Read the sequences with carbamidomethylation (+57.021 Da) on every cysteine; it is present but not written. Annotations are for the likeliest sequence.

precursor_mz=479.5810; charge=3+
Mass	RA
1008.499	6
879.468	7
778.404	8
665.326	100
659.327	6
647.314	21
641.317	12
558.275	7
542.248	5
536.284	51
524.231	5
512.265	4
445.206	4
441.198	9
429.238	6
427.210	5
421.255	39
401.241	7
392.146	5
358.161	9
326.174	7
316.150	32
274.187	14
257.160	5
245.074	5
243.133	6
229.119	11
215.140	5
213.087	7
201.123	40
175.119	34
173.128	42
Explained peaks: 175.119: y1 +R | 274.187: y2 +V | 421.255: y3 +F | 536.284: y4 +D | 665.326: y5 +E | 778.404: y6 +I | 1008.499: y8 +ET | 201.123: b2 +TV | 316.150: b3 +D | 429.238: b4 +I | 558.275: b5 +E | 659.327: b6 +T | 257.160: y2-NH3 | 647.314: y5-H2O | 641.317: b6-H2O | 173.128: a2 | 401.241: a4 | 215.140: int. TI | 229.119: int. DI | 243.133: int. IE | 358.161: int. DIE | 392.146: int. EDF
Suggested sequence: TVDIETIEDFVR
Conf.: 0.99
Other contenders: n/a
Mods: none | Formula: C63H101N15O23 | Precursor error: +1.2 ppm | Bond coverage: 10 of 11 | Species: Ramazzottius varieornatus

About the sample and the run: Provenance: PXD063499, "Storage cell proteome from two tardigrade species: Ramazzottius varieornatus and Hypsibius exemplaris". Organisms in this study: Ramazzottius varieornatus and Hypsibius exemplaris. Protease used: trypsin. Which instrument and fragmentation? Orbitrap Exploris 480 and HCD.